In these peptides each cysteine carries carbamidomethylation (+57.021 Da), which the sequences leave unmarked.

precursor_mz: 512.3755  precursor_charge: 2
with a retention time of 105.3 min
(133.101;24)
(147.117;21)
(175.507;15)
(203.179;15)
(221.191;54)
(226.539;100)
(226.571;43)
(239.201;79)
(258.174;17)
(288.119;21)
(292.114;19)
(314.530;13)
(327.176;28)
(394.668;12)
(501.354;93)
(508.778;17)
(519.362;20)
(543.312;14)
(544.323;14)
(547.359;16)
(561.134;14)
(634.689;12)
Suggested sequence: not identified

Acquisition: Sample conditions: material: tomb wall material. Proteins were cut into peptides with trypsin. The instrument was Orbitrap Exploris 480, and the fragmentation method was HCD.